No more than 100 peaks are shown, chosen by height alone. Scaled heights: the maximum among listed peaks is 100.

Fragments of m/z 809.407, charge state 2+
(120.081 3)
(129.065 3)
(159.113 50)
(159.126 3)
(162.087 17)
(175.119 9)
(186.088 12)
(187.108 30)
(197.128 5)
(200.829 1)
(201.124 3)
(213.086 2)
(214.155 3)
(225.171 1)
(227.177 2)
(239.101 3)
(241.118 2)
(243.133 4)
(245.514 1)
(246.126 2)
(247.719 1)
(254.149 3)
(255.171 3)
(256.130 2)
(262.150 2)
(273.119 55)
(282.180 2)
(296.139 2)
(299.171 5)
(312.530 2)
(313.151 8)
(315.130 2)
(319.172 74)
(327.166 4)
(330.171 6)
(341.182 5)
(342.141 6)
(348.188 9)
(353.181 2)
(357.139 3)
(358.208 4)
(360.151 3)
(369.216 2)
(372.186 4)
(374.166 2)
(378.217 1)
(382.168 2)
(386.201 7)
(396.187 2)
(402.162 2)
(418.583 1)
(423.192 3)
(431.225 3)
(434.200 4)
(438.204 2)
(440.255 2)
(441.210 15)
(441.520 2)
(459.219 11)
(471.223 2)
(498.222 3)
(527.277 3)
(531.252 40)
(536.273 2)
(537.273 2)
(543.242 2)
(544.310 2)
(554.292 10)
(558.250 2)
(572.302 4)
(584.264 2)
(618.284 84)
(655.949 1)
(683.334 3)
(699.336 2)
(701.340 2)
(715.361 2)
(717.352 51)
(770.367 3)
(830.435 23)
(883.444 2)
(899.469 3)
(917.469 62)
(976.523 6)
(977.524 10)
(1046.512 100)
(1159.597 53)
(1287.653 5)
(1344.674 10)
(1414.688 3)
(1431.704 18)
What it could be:
* SVSGQIESLVSPDGSR, probability 99%
Modifications: none
Elemental formula: C66H112N20O27
Calculated monoisotopic mass: 1616.8006 Da
Share of listed intensity explained: 83%
Protein match: Collagen type III alpha 1 chain (COL3A1, A0A8C0MYN9)
Protein positions: 1239-1254
Measured neutral mass: 1616.799 Da
Fragment annotation: y_10 at 1046.512; y_6 at 618.284; y_3 at 319.172; y_9 at 917.469; internal SGQ at 273.119; y_11 at 1159.597; y_7 at 717.352; a_2 at 159.113; y_5 at 531.252; b_2 at 187.108; y_8 at 830.435; y_14 at 1431.704; b_5-H2O at 441.210; internal GQ at 186.088; b_5 at 459.219; b_6-H2O at 554.292; y_13 at 1344.674; y_1 at 175.119; b_4-H2O at 313.151; internal SGQI at 386.201; y_12 at 1287.653; internal GQI at 299.171; b_6 at 572.302; internal VSGQ at 372.186; y_4 at 434.200; internal IE at 243.133; y_14-NH3 at 1414.688; b_8-H2O at 770.367; a_5 at 431.225; internal SL at 201.124; internal SPDG at 357.139; b_7-H2O at 683.334; b_7 at 701.340; internal PD at 213.086; b_3-H2O at 256.130; y_2 at 262.150; y_7-H2O at 699.336; a_6 at 544.310; b_9-H2O at 883.444

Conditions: Taxonomy: Canis lupus familiaris. The sample: strain: adipose-derived mesenchymal stem cells; material: secretome (conditioned culture medium); health: healthy donor; medium: serum-free DMEM low glucose, 48 h; extract: TCA/deoxycholate protein precipitation, trypsin digest. The protease here was trypsin. The peptides were measured on Q Exactive Plus.